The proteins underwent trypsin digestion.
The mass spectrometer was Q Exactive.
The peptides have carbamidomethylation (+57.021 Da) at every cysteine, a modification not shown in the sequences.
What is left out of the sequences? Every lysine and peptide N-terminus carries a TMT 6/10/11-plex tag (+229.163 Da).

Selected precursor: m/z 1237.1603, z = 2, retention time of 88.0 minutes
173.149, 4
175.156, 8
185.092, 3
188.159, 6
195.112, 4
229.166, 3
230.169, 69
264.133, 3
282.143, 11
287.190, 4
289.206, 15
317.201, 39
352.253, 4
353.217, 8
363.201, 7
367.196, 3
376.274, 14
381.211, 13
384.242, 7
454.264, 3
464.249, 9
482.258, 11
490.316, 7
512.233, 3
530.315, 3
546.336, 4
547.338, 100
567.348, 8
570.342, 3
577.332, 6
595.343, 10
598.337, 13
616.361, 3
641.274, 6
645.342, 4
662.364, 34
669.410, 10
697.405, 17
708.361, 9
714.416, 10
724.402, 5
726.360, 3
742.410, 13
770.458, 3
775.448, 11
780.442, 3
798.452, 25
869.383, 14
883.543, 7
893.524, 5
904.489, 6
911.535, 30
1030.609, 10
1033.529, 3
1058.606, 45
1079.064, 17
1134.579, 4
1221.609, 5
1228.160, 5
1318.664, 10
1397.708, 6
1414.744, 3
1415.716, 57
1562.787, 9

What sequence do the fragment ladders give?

The neutral mass calculated from the precursor m/z 1237.1603 and charge 2+ is 2472.306 Da.

y fragments, read from the C-terminus, starting with one water and one proton (19.018):
y1 376.274: +357.256 = K(+229.16)
y2 490.316: +114.042 = N
y3 547.338: +57.022 = G
y4 662.364: +115.026 = a mass that would fit D
y5 775.448: +113.084 = L/I
y6 904.489: +129.041 = E
y7 1033.529: +129.040 = E
y8 1134.579: +101.050 = T
y9 1221.609: +87.030 = S
y10 1318.664: +97.055 = P
y11 1415.716: +97.052 = P
y12 1562.787: +147.071 = F
Last y ion to MH+: 910.53 = a gap of unknown composition

Stepping through the b ions from the N-terminus, beginning from a proton (1.007):
b1 317.201: +316.194 = S with the terminal +229.16
b 598.337: +281.136 = a gap of unknown composition
b 697.405: +99.068 = V
b 798.452: +101.047 = T
b 911.535: +113.083 = L/I
b 1058.606: +147.071 = F

From these steps alone: S<281.136>VTLFPPSTEEL<115.026>GNK. L = Leu or Ile.

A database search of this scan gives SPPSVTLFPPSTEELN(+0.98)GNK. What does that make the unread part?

PPS accounts for the 281.136 gap (calc. 281.138).
N(+0.98) accounts for the 115.026 gap (calc. 115.027).
The whole peptide comes to 2472.315 Da, against 2472.306 measured.

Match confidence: 99%
Ions assigned:
mz,ion
376.274,y1 +K
490.316,y2 +N
547.338,y3 +G
662.364,y4 +N(+0.98)
775.448,y5 +L
904.489,y6 +E
1033.529,y7 +E
1134.579,y8 +T
1221.609,y9 +S
1318.664,y10 +P
1415.716,y11 +P
708.361,y11++
1562.787,y12 +F
1079.064,y18++
317.201,b1 +S
598.337,b4 +PPS
697.405,b5 +V
798.452,b6 +T
911.535,b7 +L
1058.606,b8 +F
530.315,y3-NH3
645.342,y4-NH3
1397.708,y11-H2O
780.442,b6-H2O
893.524,b7-H2O
289.206,a1
570.342,a4
669.410,a5
770.458,a6
883.543,a7
1030.609,a8
1228.160,prec-H2O++
185.092,int. PS
195.112,int. PP
264.133,int. PPS-H2O
282.143,int. PPS
381.211,int. PPSV
482.258,int. PPSVT
512.233,int. PPSTE
595.343,int. PPSVTL
641.274,int. PPSTEE
230.169,cleaved tag